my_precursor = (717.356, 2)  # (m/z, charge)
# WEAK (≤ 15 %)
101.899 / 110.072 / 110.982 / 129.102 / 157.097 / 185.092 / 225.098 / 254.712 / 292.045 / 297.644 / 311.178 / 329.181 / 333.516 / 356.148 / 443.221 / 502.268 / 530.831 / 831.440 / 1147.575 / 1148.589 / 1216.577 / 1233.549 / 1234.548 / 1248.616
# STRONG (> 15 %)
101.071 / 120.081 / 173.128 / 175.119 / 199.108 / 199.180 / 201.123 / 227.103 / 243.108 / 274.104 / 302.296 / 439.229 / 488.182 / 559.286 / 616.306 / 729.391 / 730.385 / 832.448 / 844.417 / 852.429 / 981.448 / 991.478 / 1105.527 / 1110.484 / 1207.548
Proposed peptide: SLQNFDIGGPTER
Probability: 99%
Runners-up: none
Modifications: none; Share of listed intensity explained: 57%; Bonds covered: 9 of 12; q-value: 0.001; Order taken from the database: S1-L2, P10-E12
Identified fragments: {"y1": 175.119, "y4": 502.268, "y5": 559.286, "y6": 616.306, "y7": 729.391, "y8": 844.417, "y9": 991.478, "y10": 1105.527, "b2": 201.123, "b3": 329.181, "b4": 443.221, "y11-NH3": 1216.577, "a2": 173.128, "internal PT": 199.108, "internal QN": 243.108, "imm Q": 101.071, "imm F": 120.081}

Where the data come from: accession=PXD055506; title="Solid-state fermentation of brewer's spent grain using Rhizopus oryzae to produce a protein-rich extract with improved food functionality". Species in the dataset: Hordeum vulgare and Rhizopus arrhizus. Sample details: treatment: solid-state fermentation with Rhizopus oryzae; material: brewer's spent grain. Digested with trypsin. Precursors were fragmented using HCD; instrument: Q Exactive HF.